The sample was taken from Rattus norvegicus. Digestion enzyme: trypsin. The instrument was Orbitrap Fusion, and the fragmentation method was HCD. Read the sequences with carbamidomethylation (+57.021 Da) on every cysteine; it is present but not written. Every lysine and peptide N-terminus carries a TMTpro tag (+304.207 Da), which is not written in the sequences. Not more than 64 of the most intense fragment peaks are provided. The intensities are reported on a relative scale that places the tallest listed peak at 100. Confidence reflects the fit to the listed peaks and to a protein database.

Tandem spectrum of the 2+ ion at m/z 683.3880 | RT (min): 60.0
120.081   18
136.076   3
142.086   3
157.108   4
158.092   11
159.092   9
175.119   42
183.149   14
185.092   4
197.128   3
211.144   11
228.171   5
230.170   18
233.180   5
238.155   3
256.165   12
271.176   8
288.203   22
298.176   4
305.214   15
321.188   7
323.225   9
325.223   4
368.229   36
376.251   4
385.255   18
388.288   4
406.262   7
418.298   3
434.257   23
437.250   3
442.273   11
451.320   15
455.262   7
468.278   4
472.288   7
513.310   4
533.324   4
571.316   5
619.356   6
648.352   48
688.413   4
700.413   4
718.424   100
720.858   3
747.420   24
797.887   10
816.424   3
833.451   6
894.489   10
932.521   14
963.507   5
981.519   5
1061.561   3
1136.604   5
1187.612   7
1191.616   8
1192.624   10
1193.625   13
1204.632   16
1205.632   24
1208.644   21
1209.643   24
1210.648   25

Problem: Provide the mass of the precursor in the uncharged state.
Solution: 1364.761 Da, the result of (m/z minus 1.00728) times 2.

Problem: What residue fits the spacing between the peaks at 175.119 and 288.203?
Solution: The distance between the peaks is 113.084, which fits the residue mass of leucine or isoleucine (L/I), 113.084.

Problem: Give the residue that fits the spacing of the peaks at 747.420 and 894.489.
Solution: The peaks are 147.069 apart, matching phenylalanine (F) with residue mass 147.068.

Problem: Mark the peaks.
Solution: y(1) +R = 175.119, y(2) +L = 288.203, y(3) +P = 385.255, y(4) +S = 472.288, y(5) +F = 619.356, y(6) +V = 718.424, y(7) +D = 833.451, y(8) +V = 932.521, b(1) +E = 434.257, b(2) +V = 533.324, b(3) +D = 648.352, b(4) +V = 747.420, b(5) +F = 894.489, b(6) +S = 981.519, y(1)-H2O = 157.108, y(1)-NH3 = 158.092, y(2)-NH3 = 271.176, y(3)-NH3 = 368.229, y(4)-NH3 = 455.262, y(6)-H2O = 700.413, y(7)-NH3 = 816.424, b(6)-H2O = 963.507, a(1) = 406.262, internal PL-CO = 183.149, internal SP = 185.092, internal PL = 211.144, internal SPL = 298.176, F immonium = 120.081, whole tag = 305.214

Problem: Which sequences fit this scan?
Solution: EVDVFSPLR
Certainty: very strong
Lower-ranked matches: n/a

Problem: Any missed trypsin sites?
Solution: The peptide contains none.

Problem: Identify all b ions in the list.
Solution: b1, b2, b3, b4, b5 and b6.